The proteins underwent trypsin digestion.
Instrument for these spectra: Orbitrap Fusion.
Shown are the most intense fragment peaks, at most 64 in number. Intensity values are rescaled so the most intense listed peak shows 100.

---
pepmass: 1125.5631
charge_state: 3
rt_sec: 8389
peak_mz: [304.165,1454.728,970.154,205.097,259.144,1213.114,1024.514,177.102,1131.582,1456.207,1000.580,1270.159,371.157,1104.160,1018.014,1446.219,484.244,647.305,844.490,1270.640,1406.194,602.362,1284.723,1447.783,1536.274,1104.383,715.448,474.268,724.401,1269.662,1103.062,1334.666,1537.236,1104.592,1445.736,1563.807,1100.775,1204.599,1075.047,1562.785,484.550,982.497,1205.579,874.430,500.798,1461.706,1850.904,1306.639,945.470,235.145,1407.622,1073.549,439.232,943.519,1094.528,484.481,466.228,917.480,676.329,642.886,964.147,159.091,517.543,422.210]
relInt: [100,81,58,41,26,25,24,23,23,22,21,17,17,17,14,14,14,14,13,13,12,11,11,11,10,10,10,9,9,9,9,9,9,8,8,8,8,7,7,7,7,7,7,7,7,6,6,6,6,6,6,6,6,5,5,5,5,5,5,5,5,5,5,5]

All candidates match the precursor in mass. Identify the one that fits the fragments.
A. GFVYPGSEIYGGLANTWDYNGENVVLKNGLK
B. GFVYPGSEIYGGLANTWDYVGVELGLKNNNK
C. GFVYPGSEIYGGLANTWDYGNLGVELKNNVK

Option C. Matches among the b and y ions: 14 for A, 14 for B and 20 for C.

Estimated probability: 99%
Fragment matches: 159.091 [immonium W], 177.102 [a2], 205.097 [b2], 304.165 [b3], 371.157 [PGSE internal], 474.268 [y4], 484.244 [PGSEI internal], 500.798 [y9^2+], 602.362 [y5], 647.305 [PGSEIY internal], 715.448 [y6], 724.401 [y13^2+], 844.490 [y7], 982.497 [y17^2+], 1000.580 [y9], 1018.014 [y18^2+], 1024.514 [y28^3+], 1103.062 [y20^2+], 1131.582 [y21^2+], 1204.599 [y22-NH3^2+], 1213.114 [y22^2+], 1269.662 [y23^2+], 1270.159 [y23^2+ 13C], 1284.723 [y12], 1406.194 [y26^2+], 1445.736 [y27-H2O^2+], 1446.219 [y27-NH3^2+], 1447.783 [y13], 1454.728 [y27^2+], 1536.274 [y28^2+]